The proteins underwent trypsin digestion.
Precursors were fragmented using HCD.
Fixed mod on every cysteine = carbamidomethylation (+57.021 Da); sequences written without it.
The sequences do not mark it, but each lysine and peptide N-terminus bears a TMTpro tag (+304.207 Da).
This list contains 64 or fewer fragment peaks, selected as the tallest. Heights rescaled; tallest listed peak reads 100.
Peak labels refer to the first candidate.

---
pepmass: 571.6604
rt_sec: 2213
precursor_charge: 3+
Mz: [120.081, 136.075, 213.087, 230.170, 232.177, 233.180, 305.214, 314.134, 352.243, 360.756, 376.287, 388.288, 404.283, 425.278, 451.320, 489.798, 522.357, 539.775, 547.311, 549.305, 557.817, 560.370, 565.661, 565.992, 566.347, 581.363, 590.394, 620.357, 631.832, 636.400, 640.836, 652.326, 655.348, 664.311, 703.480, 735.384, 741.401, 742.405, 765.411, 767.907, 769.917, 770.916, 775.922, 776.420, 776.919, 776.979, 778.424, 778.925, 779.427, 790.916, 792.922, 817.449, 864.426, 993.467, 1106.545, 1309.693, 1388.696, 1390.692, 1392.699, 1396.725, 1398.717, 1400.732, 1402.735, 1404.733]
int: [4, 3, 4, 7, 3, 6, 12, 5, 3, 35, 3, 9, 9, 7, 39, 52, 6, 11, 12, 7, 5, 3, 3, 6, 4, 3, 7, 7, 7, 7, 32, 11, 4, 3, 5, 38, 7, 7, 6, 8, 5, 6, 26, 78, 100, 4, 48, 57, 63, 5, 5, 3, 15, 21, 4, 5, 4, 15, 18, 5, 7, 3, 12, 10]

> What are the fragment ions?
- 451.32: y1+ +K
- 360.76: y3++ +LR
- 425.28: y4++ +E
- 489.80: y5++ +E
- 547.31: y6++ +D
- 1309.69: y8+ +SE
- 655.35: y8++
- 404.28: b1+ +V
- 620.36: b3+ +SE
- 735.38: b4+ +D
- 864.43: b5+ +E
- 993.47: b6+ +E
- 1106.55: b7+ +L
- 631.83: b8++ +R
- 590.39: y2-NH3+
- 703.48: y3-NH3+
- 352.24: y3-NH3++
- 376.29: a1+
- 565.66: precursor-H2O+++
- 305.21: cleaved tag

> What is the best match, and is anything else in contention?
VSEDEELRK
Conf.: near certain, 99%
Other contenders: none found

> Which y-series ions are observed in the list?
y1, y3, y4, y5, y6 and y8.